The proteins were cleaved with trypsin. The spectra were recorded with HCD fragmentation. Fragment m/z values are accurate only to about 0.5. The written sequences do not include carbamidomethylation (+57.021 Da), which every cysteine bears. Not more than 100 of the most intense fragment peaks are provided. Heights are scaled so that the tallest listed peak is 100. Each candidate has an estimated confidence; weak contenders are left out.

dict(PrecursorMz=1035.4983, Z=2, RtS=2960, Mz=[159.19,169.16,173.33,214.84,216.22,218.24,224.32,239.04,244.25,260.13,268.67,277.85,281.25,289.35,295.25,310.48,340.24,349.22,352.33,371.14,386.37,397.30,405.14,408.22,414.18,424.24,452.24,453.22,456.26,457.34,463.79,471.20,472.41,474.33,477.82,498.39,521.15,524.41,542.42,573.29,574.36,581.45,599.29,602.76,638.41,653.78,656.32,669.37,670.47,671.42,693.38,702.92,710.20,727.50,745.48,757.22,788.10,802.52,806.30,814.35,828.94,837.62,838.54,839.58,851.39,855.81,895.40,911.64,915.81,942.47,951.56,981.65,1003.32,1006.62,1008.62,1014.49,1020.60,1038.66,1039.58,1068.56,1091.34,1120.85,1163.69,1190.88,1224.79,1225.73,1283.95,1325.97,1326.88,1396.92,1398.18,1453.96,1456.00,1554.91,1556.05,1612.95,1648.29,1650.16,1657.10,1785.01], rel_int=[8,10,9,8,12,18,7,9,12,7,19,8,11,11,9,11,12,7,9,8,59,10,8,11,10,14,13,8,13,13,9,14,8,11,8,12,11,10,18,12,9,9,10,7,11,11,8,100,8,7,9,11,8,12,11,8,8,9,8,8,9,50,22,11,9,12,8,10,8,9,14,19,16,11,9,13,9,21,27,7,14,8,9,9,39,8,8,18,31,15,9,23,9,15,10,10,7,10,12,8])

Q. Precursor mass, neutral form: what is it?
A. It comes to 2068.982 Da, via (m/z − 1.00728) × 2.

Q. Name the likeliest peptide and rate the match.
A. GTQAGTTGATWGGSPAPDAPAAK [99%]

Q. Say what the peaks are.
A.
- y7+, 669.37
- y4+, 386.37
- y9+, 837.62
- y13+, 1224.79
- y16+, 1453.96
- y9+ isotope, 838.54
- y12+, 1038.66
- y11+, 981.65
- y2+, 218.24
- y17+, 1554.91
- y15+, 1396.92
- y5+, 457.34
- b4-H2O+, 340.24
- b6-H2O+, 498.39
- b9-H2O+, 727.50
- b9+, 745.48
- y3+, 289.35
- b5-H2O+, 397.30
- y17+ isotope, 1556.05
- y12-H2O+, 1020.60
- y13+ isotope, 1225.73
- y7+ isotope, 670.47
- b8-H2O+, 656.32

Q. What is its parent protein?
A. AlgP-related protein (DR_1480, Q9RUB1), residues 426 to 448.

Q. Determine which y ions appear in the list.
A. y2, y3, y4, y5, y7, y9, y11, y12, y13, y15, y16 and y17.

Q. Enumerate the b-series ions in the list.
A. b9.